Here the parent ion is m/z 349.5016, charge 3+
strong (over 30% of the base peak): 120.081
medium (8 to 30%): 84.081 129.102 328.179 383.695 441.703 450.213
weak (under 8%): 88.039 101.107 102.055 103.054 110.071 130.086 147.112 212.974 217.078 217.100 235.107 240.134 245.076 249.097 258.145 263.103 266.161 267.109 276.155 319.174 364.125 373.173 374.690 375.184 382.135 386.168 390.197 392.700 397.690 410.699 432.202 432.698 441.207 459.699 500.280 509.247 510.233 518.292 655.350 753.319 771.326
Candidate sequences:
- FDEHKNEK (prob. 0.99)
Mods: none | Mass error: +0.1 ppm | Cleavages seen: 7 of 7 | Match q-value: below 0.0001 | Observed mass: 1045.483 Da | Order not shown by the fragments: none
Assignments:
  147.112 y1
  276.155 y2
  390.197 y3
  518.292 y4
  655.350 y5
  328.179 y5^2
  392.700 y6^2
  450.213 y7^2
  263.103 b2
  129.102 y1-18
  130.086 y1-17
  258.145 y2-18
  373.173 y3-17
  500.280 y4-18
  319.174 y5-18^2
  383.695 y6-18^2
  441.207 y7-18^2
  441.703 y7-17^2
  235.107 a2
  245.076 internal DE
  249.097 internal EH-18
  266.161 internal HK
  267.109 internal EH
  364.125 internal DEH-18
  382.135 internal DEH
  509.247 internal EHKN
  510.233 internal DEHK
  84.081 imm K-17
  88.039 imm D
  101.107 imm K
  102.055 imm E
  110.071 imm H
  120.081 imm F

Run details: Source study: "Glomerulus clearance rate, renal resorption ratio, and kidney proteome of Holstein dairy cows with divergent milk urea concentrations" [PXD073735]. Derived from Bos taurus. For digestion, trypsin was used. Instrument | Q Exactive HF.